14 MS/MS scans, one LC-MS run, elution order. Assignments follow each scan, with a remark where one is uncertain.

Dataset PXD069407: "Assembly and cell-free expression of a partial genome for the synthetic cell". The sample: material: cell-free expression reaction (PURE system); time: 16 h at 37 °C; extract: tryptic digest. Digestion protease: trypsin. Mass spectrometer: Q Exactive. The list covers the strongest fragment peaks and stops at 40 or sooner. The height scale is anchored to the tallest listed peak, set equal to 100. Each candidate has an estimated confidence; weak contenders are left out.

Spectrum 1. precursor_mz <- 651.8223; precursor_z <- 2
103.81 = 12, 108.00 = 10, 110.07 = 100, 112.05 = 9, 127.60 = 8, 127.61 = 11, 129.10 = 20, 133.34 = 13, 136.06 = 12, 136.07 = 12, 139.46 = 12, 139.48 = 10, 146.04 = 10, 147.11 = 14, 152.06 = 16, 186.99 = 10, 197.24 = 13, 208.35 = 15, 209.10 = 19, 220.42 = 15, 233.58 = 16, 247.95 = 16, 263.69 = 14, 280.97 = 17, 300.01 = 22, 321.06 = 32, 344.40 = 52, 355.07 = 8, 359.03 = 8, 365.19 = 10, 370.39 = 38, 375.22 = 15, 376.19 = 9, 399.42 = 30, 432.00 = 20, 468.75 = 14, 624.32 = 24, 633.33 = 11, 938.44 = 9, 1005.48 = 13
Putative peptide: LNHSATHLMHAA (30%)
Annotated peaks:
103.81 = 12 (?), 108.00 = 10 (?), 110.07 = 100 (imm(H)), 112.05 = 9 (?), 127.60 = 8 (?), 127.61 = 11 (?), 129.10 = 20 (?), 133.34 = 13 (?), 136.06 = 12 (?), 136.07 = 12 (?), 139.46 = 12 (?), 139.48 = 10 (?), 146.04 = 10 (?), 147.11 = 14 (?), 152.06 = 16 (?), 186.99 = 10 (?), 197.24 = 13 (?), 208.35 = 15 (?), 209.10 = 19 (?), 220.42 = 15 (?), 233.58 = 16 (?), 247.95 = 16 (?), 263.69 = 14 (?), 280.97 = 17 (?), 300.01 = 22 (?), 321.06 = 32 (?), 344.40 = 52 (?), 355.07 = 8 (?), 359.03 = 8 (?), 365.19 = 10 (b3), 370.39 = 38 (?), 375.22 = 15 (?), 376.19 = 9 (?), 399.42 = 30 (?), 432.00 = 20 (?), 468.75 = 14 (?), 624.32 = 24 (b6), 633.33 = 11 (?), 938.44 = 9 (y9), 1005.48 = 13 (b9)

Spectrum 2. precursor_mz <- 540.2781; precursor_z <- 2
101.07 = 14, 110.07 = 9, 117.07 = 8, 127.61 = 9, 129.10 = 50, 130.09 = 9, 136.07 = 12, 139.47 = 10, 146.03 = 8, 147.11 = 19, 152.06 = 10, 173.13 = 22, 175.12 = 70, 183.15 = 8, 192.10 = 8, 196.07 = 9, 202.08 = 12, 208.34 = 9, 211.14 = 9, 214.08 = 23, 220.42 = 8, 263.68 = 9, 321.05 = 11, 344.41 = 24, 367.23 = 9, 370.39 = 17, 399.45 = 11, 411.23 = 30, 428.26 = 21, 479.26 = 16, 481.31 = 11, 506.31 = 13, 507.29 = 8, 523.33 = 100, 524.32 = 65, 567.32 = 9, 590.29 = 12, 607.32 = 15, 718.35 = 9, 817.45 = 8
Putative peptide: GSSLQQGFQK (90%)
Annotated peaks:
101.07 = 14 (imm(Q)), 110.07 = 9 (?), 117.07 = 8 (a2), 127.61 = 9 (?), 129.10 = 50 (y1-H2O), 130.09 = 9 (y1-NH3), 136.07 = 12 (?), 139.47 = 10 (?), 146.03 = 8 (?), 147.11 = 19 (y1), 152.06 = 10 (?), 173.13 = 22 (?), 175.12 = 70 (?), 183.15 = 8 (?), 192.10 = 8 (?), 196.07 = 9 (?), 202.08 = 12 (?), 208.34 = 9 (?), 211.14 = 9 (?), 214.08 = 23 (b3-H2O), 220.42 = 8 (?), 263.68 = 9 (?), 321.05 = 11 (?), 344.41 = 24 (?), 367.23 = 9 (?), 370.39 = 17 (?), 399.45 = 11 (?), 411.23 = 30 (?), 428.26 = 21 (?), 479.26 = 16 (y4), 481.31 = 11 (?), 506.31 = 13 (?), 507.29 = 8 (?), 523.33 = 100 (?), 524.32 = 65 (?), 567.32 = 9 (?), 590.29 = 12 (y5-NH3), 607.32 = 15 (y5), 718.35 = 9 (y6-NH3), 817.45 = 8 (?)

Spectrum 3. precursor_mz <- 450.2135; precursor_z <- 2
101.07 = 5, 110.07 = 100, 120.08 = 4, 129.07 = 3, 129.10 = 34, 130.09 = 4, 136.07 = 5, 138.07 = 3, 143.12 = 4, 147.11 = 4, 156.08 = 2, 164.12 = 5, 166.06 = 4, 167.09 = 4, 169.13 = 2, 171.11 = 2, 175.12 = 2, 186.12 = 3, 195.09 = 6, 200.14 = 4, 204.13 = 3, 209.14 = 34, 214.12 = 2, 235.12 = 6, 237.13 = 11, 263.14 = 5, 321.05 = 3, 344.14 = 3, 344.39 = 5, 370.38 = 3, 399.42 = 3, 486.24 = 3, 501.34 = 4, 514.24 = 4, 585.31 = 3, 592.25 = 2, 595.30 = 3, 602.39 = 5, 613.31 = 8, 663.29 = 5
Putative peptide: HVATFGHM (55%)
Annotated peaks:
101.07 = 5 (?), 110.07 = 100 (imm(H)), 120.08 = 4 (imm(F)), 129.07 = 3 (?), 129.10 = 34 (?), 130.09 = 4 (?), 136.07 = 5 (?), 138.07 = 3 (?), 143.12 = 4 (int. VA-CO), 147.11 = 4 (?), 156.08 = 2 (?), 164.12 = 5 (?), 166.06 = 4 (?), 167.09 = 4 (int. GH-CO), 169.13 = 2 (?), 171.11 = 2 (int. VA), 175.12 = 2 (?), 186.12 = 3 (?), 195.09 = 6 (int. GH), 200.14 = 4 (?), 204.13 = 3 (?), 209.14 = 34 (a2), 214.12 = 2 (?), 235.12 = 6 (?), 237.13 = 11 (b2), 263.14 = 5 (?), 321.05 = 3 (?), 344.14 = 3 (y3), 344.39 = 5 (?), 370.38 = 3 (?), 399.42 = 3 (?), 486.24 = 3 (?), 501.34 = 4 (?), 514.24 = 4 (?), 585.31 = 3 (a6), 592.25 = 2 (y5), 595.30 = 3 (b6-H2O), 602.39 = 5 (?), 613.31 = 8 (b6), 663.29 = 5 (y6)

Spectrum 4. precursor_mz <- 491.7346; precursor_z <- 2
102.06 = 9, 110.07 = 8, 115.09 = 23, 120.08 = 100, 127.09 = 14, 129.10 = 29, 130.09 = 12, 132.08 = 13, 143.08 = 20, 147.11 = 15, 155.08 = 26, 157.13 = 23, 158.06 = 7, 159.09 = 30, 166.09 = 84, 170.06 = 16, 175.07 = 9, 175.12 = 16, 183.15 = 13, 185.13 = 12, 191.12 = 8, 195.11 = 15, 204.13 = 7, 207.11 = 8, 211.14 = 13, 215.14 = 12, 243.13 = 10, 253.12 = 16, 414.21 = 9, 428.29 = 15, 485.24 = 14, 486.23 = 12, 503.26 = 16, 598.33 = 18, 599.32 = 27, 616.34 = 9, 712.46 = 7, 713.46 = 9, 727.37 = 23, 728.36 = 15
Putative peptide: WKEQASSF (35%)
Annotated peaks:
102.06 = 9 (imm(E)), 110.07 = 8 (?), 115.09 = 23 (?), 120.08 = 100 (imm(F)), 127.09 = 14 (?), 129.10 = 29 (?), 130.09 = 12 (?), 132.08 = 13 (?), 143.08 = 20 (?), 147.11 = 15 (?), 155.08 = 26 (?), 157.13 = 23 (?), 158.06 = 7 (?), 159.09 = 30 (imm(W)), 166.09 = 84 (y1), 170.06 = 16 (?), 175.07 = 9 (?), 175.12 = 16 (?), 183.15 = 13 (?), 185.13 = 12 (?), 191.12 = 8 (?), 195.11 = 15 (?), 204.13 = 7 (?), 207.11 = 8 (?), 211.14 = 13 (?), 215.14 = 12 (?), 243.13 = 10 (?), 253.12 = 16 (y2), 414.21 = 9 (?), 428.29 = 15 (?), 485.24 = 14 (?), 486.23 = 12 (?), 503.26 = 16 (?), 598.33 = 18 (?), 599.32 = 27 (?), 616.34 = 9 (?), 712.46 = 7 (?), 713.46 = 9 (?), 727.37 = 23 (?), 728.36 = 15 (?)

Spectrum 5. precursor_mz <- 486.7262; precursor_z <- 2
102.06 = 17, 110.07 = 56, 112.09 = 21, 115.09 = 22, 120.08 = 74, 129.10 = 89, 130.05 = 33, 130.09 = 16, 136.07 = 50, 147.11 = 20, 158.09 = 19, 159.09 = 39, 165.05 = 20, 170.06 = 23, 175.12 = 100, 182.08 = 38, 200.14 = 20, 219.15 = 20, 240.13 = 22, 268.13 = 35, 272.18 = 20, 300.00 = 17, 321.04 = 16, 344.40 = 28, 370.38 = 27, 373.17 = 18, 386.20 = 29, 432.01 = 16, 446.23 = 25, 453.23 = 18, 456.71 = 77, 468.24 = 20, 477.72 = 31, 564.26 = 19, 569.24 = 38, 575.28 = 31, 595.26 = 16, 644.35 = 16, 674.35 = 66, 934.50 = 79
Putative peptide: no reliable match

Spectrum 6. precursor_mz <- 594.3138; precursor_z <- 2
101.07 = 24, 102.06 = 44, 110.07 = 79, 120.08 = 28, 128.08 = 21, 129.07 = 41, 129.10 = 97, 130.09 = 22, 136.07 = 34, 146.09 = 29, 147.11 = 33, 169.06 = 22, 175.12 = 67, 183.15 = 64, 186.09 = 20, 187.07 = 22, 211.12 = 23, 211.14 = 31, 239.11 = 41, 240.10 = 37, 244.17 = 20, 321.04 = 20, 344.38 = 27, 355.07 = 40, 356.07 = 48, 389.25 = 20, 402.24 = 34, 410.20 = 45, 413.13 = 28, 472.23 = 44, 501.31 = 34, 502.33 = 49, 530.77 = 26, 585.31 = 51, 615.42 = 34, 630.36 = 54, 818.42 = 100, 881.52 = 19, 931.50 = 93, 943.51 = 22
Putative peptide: QQIGMEVLNR (99%)
Annotated peaks:
101.07 = 24 (a1), 102.06 = 44 (imm(E)), 110.07 = 79 (?), 120.08 = 28 (?), 128.08 = 21 (?), 129.07 = 41 (?), 129.10 = 97 (?), 130.09 = 22 (?), 136.07 = 34 (?), 146.09 = 29 (?), 147.11 = 33 (?), 169.06 = 22 (?), 175.12 = 67 (y1), 183.15 = 64 (?), 186.09 = 20 (?), 187.07 = 22 (?), 211.12 = 23 (?), 211.14 = 31 (?), 239.11 = 41 (b2-H2O), 240.10 = 37 (b2-NH3), 244.17 = 20 (?), 321.04 = 20 (?), 344.38 = 27 (?), 355.07 = 40 (?), 356.07 = 48 (?), 389.25 = 20 (?), 402.24 = 34 (y3), 410.20 = 45 (b4-NH3), 413.13 = 28 (?), 472.23 = 44 (?), 501.31 = 34 (y4), 502.33 = 49 (?), 530.77 = 26 (?), 585.31 = 51 (parent-H2O++), 615.42 = 34 (?), 630.36 = 54 (y5), 818.42 = 100 (y7), 881.52 = 19 (?), 931.50 = 93 (y8), 943.51 = 22 (?)

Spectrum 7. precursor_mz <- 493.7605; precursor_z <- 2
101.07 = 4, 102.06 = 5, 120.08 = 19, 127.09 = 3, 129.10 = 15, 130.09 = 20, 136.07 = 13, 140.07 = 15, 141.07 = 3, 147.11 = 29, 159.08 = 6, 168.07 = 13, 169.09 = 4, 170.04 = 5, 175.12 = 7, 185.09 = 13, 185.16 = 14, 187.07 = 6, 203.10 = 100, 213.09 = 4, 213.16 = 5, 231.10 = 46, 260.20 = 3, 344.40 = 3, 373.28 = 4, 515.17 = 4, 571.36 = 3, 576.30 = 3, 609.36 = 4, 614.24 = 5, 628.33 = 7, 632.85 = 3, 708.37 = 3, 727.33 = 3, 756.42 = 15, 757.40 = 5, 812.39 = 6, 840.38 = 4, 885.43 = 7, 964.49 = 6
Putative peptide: TEFDVILK + a sodium ion in place of a proton (+21.982 Da) (site open) (90%)
Annotated peaks:
101.07 = 4 (?), 102.06 = 5 (imm(E)), 120.08 = 19 (imm(F)), 127.09 = 3 (?), 129.10 = 15 (y1-H2O), 130.09 = 20 (y1-NH3), 136.07 = 13 (?), 140.07 = 15 (?), 141.07 = 3 (?), 147.11 = 29 (y1), 159.08 = 6 (?), 168.07 = 13 (?), 169.09 = 4 (?), 170.04 = 5 (?), 175.12 = 7 (?), 185.09 = 13 (?), 185.16 = 14 (int. VI-CO), 187.07 = 6 (?), 203.10 = 100 (a2), 213.09 = 4 (b2-H2O), 213.16 = 5 (int. VI), 231.10 = 46 (b2), 260.20 = 3 (y2), 344.40 = 3 (?), 373.28 = 4 (y3), 515.17 = 4 (b4), 571.36 = 3 (?), 576.30 = 3 (?), 609.36 = 4 (y5), 614.24 = 5 (b5), 628.33 = 7 (?), 632.85 = 3 (?), 708.37 = 3 (?), 727.33 = 3 (b6), 756.42 = 15 (y6), 757.40 = 5 (?), 812.39 = 6 (?), 840.38 = 4 (?), 885.43 = 7 (?), 964.49 = 6 (?)

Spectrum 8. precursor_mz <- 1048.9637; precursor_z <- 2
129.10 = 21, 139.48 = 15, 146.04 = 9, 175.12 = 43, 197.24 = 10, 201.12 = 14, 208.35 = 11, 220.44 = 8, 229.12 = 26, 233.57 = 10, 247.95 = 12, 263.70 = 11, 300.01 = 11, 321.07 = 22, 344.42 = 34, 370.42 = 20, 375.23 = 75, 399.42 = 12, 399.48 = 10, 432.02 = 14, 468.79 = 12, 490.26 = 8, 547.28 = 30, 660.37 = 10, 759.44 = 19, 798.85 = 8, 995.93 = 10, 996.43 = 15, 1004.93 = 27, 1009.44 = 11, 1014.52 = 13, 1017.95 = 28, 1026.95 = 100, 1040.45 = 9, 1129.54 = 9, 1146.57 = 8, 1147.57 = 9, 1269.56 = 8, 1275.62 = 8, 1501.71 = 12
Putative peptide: VEVETPEENTGDVIGDLSR + a calcium ion in place of two protons (+37.947 Da) (site open) (90%)
Annotated peaks:
129.10 = 21 (?), 139.48 = 15 (?), 146.04 = 9 (?), 175.12 = 43 (y1), 197.24 = 10 (?), 201.12 = 14 (a2), 208.35 = 11 (?), 220.44 = 8 (?), 229.12 = 26 (b2), 233.57 = 10 (?), 247.95 = 12 (?), 263.70 = 11 (?), 300.01 = 11 (?), 321.07 = 22 (?), 344.42 = 34 (?), 370.42 = 20 (?), 375.23 = 75 (y3), 399.42 = 12 (?), 399.48 = 10 (?), 432.02 = 14 (?), 468.79 = 12 (?), 490.26 = 8 (y4), 547.28 = 30 (y5), 660.37 = 10 (y6), 759.44 = 19 (y7), 798.85 = 8 (?), 995.93 = 10 (?), 996.43 = 15 (?), 1004.93 = 27 (?), 1009.44 = 11 (?), 1014.52 = 13 (y10-H2O), 1017.95 = 28 (?), 1026.95 = 100 (?), 1040.45 = 9 (parent-NH3++), 1129.54 = 9 (y11-NH3), 1146.57 = 8 (y11), 1147.57 = 9 (y11 isotope), 1269.56 = 8 (?), 1275.62 = 8 (y12), 1501.71 = 12 (y14)

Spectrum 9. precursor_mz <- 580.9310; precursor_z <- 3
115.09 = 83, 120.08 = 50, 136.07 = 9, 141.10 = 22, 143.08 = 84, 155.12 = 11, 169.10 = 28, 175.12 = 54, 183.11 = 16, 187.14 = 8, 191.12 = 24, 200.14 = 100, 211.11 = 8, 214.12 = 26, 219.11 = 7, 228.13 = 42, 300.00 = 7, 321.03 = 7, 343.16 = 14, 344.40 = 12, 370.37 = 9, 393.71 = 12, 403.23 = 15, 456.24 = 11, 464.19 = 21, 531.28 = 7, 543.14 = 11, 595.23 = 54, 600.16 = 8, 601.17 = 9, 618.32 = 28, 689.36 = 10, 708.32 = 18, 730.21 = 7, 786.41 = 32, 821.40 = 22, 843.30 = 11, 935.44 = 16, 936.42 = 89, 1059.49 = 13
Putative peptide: AAAFEGELIPASQIDR with an iron(III) ion in place of three protons (+52.911 Da) (unlocalised) (90%)
Annotated peaks:
115.09 = 83 (a2), 120.08 = 50 (imm(F)), 136.07 = 9 (?), 141.10 = 22 (int. PA-CO), 143.08 = 84 (b2), 155.12 = 11 (?), 169.10 = 28 (int. PA), 175.12 = 54 (y1), 183.11 = 16 (?), 187.14 = 8 (?), 191.12 = 24 (int. AF-CO), 200.14 = 100 (?), 211.11 = 8 (?), 214.12 = 26 (b3), 219.11 = 7 (int. AF), 228.13 = 42 (?), 300.00 = 7 (?), 321.03 = 7 (?), 343.16 = 14 (?), 344.40 = 12 (?), 370.37 = 9 (?), 393.71 = 12 (y7++), 403.23 = 15 (y3), 456.24 = 11 (?), 464.19 = 21 (?), 531.28 = 7 (y4), 543.14 = 11 (b5), 595.23 = 54 (?), 600.16 = 8 (b6), 601.17 = 9 (?), 618.32 = 28 (y5), 689.36 = 10 (y6), 708.32 = 18 (?), 730.21 = 7 (?), 786.41 = 32 (y7), 821.40 = 22 (?), 843.30 = 11 (?), 935.44 = 16 (?), 936.42 = 89 (?), 1059.49 = 13 (?)

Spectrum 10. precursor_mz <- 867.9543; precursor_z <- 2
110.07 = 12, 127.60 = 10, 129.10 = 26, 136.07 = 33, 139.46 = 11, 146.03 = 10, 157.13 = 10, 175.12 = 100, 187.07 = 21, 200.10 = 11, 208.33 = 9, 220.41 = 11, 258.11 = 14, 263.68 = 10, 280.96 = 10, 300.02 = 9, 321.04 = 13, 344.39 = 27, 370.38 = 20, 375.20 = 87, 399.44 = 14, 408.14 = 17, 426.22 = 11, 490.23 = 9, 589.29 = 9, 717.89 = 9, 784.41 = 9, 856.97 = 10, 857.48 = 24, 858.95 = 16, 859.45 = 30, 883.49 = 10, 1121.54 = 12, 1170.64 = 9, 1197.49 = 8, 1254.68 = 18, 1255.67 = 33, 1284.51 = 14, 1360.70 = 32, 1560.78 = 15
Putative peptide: no reliable match

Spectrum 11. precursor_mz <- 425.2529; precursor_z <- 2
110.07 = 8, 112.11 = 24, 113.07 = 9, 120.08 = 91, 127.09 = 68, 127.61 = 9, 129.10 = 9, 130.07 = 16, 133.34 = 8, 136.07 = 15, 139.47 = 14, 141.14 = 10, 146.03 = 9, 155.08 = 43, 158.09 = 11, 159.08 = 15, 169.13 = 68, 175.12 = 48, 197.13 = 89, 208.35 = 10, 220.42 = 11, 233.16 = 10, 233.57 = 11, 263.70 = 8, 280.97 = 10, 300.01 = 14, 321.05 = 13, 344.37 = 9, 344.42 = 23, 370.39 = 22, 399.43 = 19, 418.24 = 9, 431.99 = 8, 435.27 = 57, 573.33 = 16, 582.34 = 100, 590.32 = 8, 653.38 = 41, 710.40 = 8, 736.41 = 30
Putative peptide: [Delta:H(2)C(2)]-LGAFFIR (80%)
Annotated peaks:
110.07 = 8 (?), 112.11 = 24 (a1), 113.07 = 9 (?), 120.08 = 91 (imm(F)), 127.09 = 68 (?), 127.61 = 9 (?), 129.10 = 9 (?), 130.07 = 16 (?), 133.34 = 8 (?), 136.07 = 15 (?), 139.47 = 14 (?), 141.14 = 10 (?), 146.03 = 9 (?), 155.08 = 43 (?), 158.09 = 11 (y1-NH3), 159.08 = 15 (?), 169.13 = 68 (a2), 175.12 = 48 (y1), 197.13 = 89 (b2), 208.35 = 10 (?), 220.42 = 11 (?), 233.16 = 10 (?), 233.57 = 11 (?), 263.70 = 8 (?), 280.97 = 10 (?), 300.01 = 14 (?), 321.05 = 13 (?), 344.37 = 9 (?), 344.42 = 23 (?), 370.39 = 22 (?), 399.43 = 19 (?), 418.24 = 9 (y3-NH3), 431.99 = 8 (?), 435.27 = 57 (y3), 573.33 = 16 (?), 582.34 = 100 (y4), 590.32 = 8 (?), 653.38 = 41 (y5), 710.40 = 8 (y6), 736.41 = 30 (?)

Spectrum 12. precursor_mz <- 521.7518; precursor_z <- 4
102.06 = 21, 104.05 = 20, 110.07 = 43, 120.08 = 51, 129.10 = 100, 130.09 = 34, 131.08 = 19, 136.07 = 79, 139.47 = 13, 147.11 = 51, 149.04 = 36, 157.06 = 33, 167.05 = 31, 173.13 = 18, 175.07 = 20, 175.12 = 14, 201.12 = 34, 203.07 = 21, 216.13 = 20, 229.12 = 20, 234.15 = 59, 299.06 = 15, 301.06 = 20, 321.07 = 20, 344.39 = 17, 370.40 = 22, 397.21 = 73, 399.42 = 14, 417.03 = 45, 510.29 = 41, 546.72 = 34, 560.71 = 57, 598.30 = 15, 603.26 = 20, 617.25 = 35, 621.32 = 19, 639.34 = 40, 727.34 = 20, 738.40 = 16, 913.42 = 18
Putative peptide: SDLSADINEHLIVELYSK with a calcium ion in place of two protons (+37.947 Da) (unlocalised) (90%)
Annotated peaks:
102.06 = 21 (imm(E)), 104.05 = 20 (?), 110.07 = 43 (imm(H)), 120.08 = 51 (?), 129.10 = 100 (y1-H2O), 130.09 = 34 (y1-NH3), 131.08 = 19 (?), 136.07 = 79 (imm(Y)), 139.47 = 13 (?), 147.11 = 51 (y1), 149.04 = 36 (?), 157.06 = 33 (?), 167.05 = 31 (?), 173.13 = 18 (int. LS-CO), 175.07 = 20 (a2), 175.12 = 14 (?), 201.12 = 34 (int. LS), 203.07 = 21 (b2), 216.13 = 20 (y2-H2O), 229.12 = 20 (int. DL), 234.15 = 59 (y2), 299.06 = 15 (?), 301.06 = 20 (?), 321.07 = 20 (?), 344.39 = 17 (?), 370.40 = 22 (?), 397.21 = 73 (y3), 399.42 = 14 (?), 417.03 = 45 (?), 510.29 = 41 (y4), 546.72 = 34 (?), 560.71 = 57 (b10++), 598.30 = 15 (?), 603.26 = 20 (?), 617.25 = 35 (b11++), 621.32 = 19 (y5-H2O), 639.34 = 40 (y5), 727.34 = 20 (?), 738.40 = 16 (y6), 913.42 = 18 (?)

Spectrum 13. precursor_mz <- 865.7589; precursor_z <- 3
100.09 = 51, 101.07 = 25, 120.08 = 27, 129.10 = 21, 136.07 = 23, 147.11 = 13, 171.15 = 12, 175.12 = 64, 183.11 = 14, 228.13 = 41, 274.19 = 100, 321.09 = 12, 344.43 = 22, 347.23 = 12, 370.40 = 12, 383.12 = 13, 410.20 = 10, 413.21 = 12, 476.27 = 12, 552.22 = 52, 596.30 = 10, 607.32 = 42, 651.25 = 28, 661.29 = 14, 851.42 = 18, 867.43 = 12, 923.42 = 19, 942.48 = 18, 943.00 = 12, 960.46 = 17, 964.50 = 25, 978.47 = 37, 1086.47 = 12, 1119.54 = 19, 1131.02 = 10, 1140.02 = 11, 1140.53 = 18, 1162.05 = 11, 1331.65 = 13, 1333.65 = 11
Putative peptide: GAVQGIAELITRPGLMNVDFADVR plus an iron(III) ion in place of three protons (+52.911 Da), site not determined (40%)
Annotated peaks:
100.09 = 51 (?), 101.07 = 25 (a2), 120.08 = 27 (imm(F)), 129.10 = 21 (?), 136.07 = 23 (?), 147.11 = 13 (?), 171.15 = 12 (?), 175.12 = 64 (y1), 183.11 = 14 (?), 228.13 = 41 (b3), 274.19 = 100 (y2), 321.09 = 12 (?), 344.43 = 22 (?), 347.23 = 12 (?), 370.40 = 12 (?), 383.12 = 13 (?), 410.20 = 10 (?), 413.21 = 12 (b5), 476.27 = 12 (?), 552.22 = 52 (?), 596.30 = 10 (?), 607.32 = 42 (y5), 651.25 = 28 (?), 661.29 = 14 (?), 851.42 = 18 (?), 867.43 = 12 (?), 923.42 = 19 (?), 942.48 = 18 (?), 943.00 = 12 (?), 960.46 = 17 (?), 964.50 = 25 (?), 978.47 = 37 (?), 1086.47 = 12 (?), 1119.54 = 19 (?), 1131.02 = 10 (?), 1140.02 = 11 (?), 1140.53 = 18 (?), 1162.05 = 11 (?), 1331.65 = 13 (?), 1333.65 = 11 (y12)

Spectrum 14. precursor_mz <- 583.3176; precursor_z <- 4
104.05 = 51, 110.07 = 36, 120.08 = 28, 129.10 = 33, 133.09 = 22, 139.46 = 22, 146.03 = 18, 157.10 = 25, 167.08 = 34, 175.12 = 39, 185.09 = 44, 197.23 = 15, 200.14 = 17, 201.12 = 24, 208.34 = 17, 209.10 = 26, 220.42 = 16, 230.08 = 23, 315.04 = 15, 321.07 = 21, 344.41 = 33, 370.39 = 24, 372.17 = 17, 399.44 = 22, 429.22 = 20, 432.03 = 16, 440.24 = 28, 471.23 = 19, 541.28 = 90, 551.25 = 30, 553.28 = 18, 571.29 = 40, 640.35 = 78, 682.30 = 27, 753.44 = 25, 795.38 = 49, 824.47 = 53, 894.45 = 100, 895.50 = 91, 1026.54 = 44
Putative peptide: N[Deamidated]NIAHMLVLPSLMAAIVTQHR (50%); NN[Deamidated]IAHMLVLPSLMAAIVTQHR (50%)
Localization is not certain.
Annotated peaks, taking the likeliest candidate:
104.05 = 51 (imm(M)), 110.07 = 36 (imm(H)), 120.08 = 28 (?), 129.10 = 33 (?), 133.09 = 22 (?), 139.46 = 22 (?), 146.03 = 18 (?), 157.10 = 25 (int. PS-CO), 167.08 = 34 (int. PS-H2O), 175.12 = 39 (y1), 185.09 = 44 (int. PS), 197.23 = 15 (?), 200.14 = 17 (?), 201.12 = 24 (int. SL), 208.34 = 17 (?), 209.10 = 26 (int. AH), 220.42 = 16 (?), 230.08 = 23 (b2), 315.04 = 15 (?), 321.07 = 21 (?), 344.41 = 33 (?), 370.39 = 24 (?), 372.17 = 17 (?), 399.44 = 22 (?), 429.22 = 20 (int. PSLM), 432.03 = 16 (?), 440.24 = 28 (y3), 471.23 = 19 (?), 541.28 = 90 (y4), 551.25 = 30 (b5), 553.28 = 18 (?), 571.29 = 40 (int. PSLMAA), 640.35 = 78 (y5), 682.30 = 27 (b6), 753.44 = 25 (y6), 795.38 = 49 (b7), 824.47 = 53 (y7), 894.45 = 100 (b8), 895.50 = 91 (y8), 1026.54 = 44 (y9)